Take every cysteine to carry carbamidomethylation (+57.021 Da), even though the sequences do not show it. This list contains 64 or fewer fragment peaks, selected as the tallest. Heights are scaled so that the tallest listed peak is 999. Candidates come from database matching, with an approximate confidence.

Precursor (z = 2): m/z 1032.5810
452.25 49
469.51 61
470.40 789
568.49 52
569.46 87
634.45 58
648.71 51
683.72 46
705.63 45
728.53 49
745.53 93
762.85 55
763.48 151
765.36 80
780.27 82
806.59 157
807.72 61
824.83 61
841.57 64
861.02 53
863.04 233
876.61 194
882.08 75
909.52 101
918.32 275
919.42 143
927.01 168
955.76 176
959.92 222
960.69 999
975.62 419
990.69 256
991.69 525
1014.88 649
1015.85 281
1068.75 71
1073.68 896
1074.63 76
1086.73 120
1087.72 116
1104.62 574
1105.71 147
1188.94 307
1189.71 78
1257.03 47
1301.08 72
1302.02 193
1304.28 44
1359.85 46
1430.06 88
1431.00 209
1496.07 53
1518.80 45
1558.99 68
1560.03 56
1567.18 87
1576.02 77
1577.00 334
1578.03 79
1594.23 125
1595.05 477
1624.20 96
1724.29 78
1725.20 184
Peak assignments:
470.40,y4
569.46,y5
705.63,y6
960.69,y9
1073.68,y10
1188.94,y11
1302.02,y12
1431.00,y13
1567.18,y14
1624.20,y15
1725.20,y16
863.04,y16(2+)
975.62,y18(2+)
634.45,b6
763.48,b7
876.61,b8
991.69,b9
1104.62,b10
1359.85,b13
1496.07,b14
1595.05,b15
955.76,b18(2+)
918.32,y17-H2O(2+)
745.53,b7-H2O
1086.73,b10-H2O
1577.00,b15-H2O
1074.63,y10 isotope
1105.71,b10 isotope
Putative peptide: NPQTGK[Label:13C(6)15N(2)]EIDIPASK[Label:13C(6)15N(2)]VPAFK[Label:13C(6)15N(2)]
P(correct): 99%
Mods: a heavy SILAC label on K6, a heavy SILAC label on K14 and a heavy SILAC label on K19 | Chemical formula: C74[13C]18H150N18[15N]6O28 | Precursor mass error: -0.1 ppm | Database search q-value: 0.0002 | Protein: DNA-binding protein HU (hup, Q99U17) | Protein positions: 62-80 | Organism: Staphylococcus aureus | Neutral mass: 2063.147 Da | Stretches of unproven order: P2-Q3, P11-S13, P16-F18

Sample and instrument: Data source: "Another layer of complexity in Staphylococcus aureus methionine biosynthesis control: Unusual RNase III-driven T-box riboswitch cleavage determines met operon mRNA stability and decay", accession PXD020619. Derived from Staphylococcus aureus subsp. aureus str. Newman. The sample: strain: Newman; material: cells; medium: chemically defined medium without methionine; treatment: methionine addition after methionine deprivation; dose: 10 mM methionine. Digestion: trypsin. Fragment tolerance: 0.5 m/z.